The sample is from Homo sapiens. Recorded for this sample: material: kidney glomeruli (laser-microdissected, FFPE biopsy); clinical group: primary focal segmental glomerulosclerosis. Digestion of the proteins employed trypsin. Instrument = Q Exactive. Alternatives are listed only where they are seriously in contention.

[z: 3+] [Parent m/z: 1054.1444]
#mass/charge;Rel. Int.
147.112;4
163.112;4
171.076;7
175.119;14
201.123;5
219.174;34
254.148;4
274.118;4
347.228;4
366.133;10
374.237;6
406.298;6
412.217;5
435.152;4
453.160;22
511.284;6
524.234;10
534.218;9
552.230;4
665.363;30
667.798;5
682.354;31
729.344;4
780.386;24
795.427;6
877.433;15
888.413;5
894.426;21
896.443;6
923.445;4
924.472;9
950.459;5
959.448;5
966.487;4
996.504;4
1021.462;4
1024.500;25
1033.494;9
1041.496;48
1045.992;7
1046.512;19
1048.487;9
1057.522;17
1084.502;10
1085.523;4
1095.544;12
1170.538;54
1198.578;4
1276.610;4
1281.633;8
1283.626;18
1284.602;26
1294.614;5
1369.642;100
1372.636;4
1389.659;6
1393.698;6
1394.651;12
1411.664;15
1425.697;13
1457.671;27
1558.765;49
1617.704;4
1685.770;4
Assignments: 175.119 (y_1 +R) | 682.354 (y_6) | 795.427 (y_7 +L) | 924.472 (y_8 +Q(+0.98)) | 1084.502 (y_9 +C(+57.02)) | 1369.642 (y_12 +PST) | 274.118 (b_3-H2O) | 1048.487 (precursor-NH3+++) | 412.217 (internal PSNL) | 511.284 (internal PSNLV)
Proposed peptides:
1) GFSYPSNLVYSTDLC(+57.02)SPSTC(+57.02)Q(+0.98)LGSSLYR, 0.60
Measured neutral mass: 3159.411 Da